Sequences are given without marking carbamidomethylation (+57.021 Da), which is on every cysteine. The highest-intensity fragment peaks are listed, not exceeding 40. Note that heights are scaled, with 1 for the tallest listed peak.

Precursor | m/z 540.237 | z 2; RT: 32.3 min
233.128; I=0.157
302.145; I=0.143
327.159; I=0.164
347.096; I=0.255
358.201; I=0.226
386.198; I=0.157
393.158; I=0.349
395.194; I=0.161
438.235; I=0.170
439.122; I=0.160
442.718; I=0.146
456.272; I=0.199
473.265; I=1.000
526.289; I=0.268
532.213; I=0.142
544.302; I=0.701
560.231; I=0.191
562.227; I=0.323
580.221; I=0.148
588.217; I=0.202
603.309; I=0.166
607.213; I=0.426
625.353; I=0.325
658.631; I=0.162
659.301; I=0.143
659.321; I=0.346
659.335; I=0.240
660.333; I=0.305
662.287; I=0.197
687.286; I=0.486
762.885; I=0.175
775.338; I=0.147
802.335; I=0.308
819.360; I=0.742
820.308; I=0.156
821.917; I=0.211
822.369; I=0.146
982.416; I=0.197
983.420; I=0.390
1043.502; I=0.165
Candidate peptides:
#1 PYCDAPTQK 0.99
Molecular formula: C46H70N12O16S | Theoretical neutral mass: 1078.4753 Da | Intensity explained: 47% | Bond coverage: 5 of 8 | Measured neutral mass: 1078.459 Da | Residues whose order the peaks leave open: P6-K9
Identified fragments: 233.128 a2 | 347.096 int CDA | 358.201 y3-H2O | 393.158 a3 | 439.122 int YCD | 473.265 y4 | 526.289 y5-H2O | 544.302 y5 | 607.213 b5 | 659.335 y6 | 802.335 y7-NH3 | 819.360 y7 | 982.416 y8

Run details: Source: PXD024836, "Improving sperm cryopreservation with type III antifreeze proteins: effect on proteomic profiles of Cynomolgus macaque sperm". Sample details: organism: Macaca fascicularis; material: sperm. The proteins had been digested by trypsin. Which instrument? timsTOF Pro.